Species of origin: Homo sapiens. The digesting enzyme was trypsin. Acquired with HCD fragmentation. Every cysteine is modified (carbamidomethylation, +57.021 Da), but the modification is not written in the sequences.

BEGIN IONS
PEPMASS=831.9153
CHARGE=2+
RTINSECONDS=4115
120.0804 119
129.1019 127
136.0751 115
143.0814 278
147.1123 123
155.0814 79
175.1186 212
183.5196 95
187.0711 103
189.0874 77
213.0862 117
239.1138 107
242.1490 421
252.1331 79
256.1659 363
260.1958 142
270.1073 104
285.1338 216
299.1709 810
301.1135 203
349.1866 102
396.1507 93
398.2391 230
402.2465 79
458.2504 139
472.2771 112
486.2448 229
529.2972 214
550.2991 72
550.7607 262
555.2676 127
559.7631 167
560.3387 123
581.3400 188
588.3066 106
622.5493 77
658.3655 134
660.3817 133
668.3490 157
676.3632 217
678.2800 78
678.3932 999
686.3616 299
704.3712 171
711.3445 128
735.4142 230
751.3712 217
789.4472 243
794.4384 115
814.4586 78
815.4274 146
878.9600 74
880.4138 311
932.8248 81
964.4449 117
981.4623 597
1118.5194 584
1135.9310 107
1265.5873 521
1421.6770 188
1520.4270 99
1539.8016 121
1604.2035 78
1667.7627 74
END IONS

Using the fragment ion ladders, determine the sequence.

Taking the precursor at m/z 831.9153 with its charge of 2+, we get a neutral mass of 1661.816 Da.

y ladder, starting at 19.018 for water plus a proton, read from the C-terminus:
y1 175.1186: +156.1008 = R
y3 402.2465: +227.1279 = tentatively A + R, or L/I + N, or Q + V, order unknown
y(n) 588.3066: +186.0601 = tentatively W, or A + D, or E + G, order unknown
y(n) 751.3712: +163.0646 = Y
y(n) 880.4138: +129.0426 = E
y(n) 981.4623: +101.0485 = T
y(n) 1118.5194: +137.0571 = H
y(n) 1265.5873: +147.0679 = F
y(n) 1421.6770: +156.0897 = tentatively R, or G + V, order unknown
From the final y ion to the full peptide (MH+): 241.15 = tentatively L/I + Q, order unknown

Take a proton (1.007) as the start and read the b series from the N-terminus:
b(n) 143.0814: +142.0741 = perhaps A + A
b(n) 242.1490: +99.0676 = V
b(n) 299.1709: +57.0219 = G
b(n) 398.2391: +99.0682 = V

These steps get as far as {142.0741}VGVFHTEY{186.0601}{227.1279}R, leaving the gaps open.

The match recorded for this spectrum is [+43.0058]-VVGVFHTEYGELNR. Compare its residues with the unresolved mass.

- [+43.0058]-V: calculated 142.074, observed 142.0741
- GE: calculated 186.064, observed 186.0601
- LN: calculated 227.127, observed 227.1279
Its calculated mass is 1661.816 Da, and the precursor gives 1661.816.

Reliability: firm
Explained peaks:
120.0804  imm F
136.0751  imm Y
143.0814  b1
175.1186  y1
187.0711  int GE
239.1138  int HT
242.1490  b2
256.1659  int VGV
285.1338  int FH
299.1709  b3
398.2391  b4
402.2465  y3
550.7607  y9-18^2
559.7631  y9^2
588.3066  y5
711.3445  y12^2
751.3712  y6
880.4138  y7
981.4623  y8
1118.5194  y9
1265.5873  y10
1421.6770  y12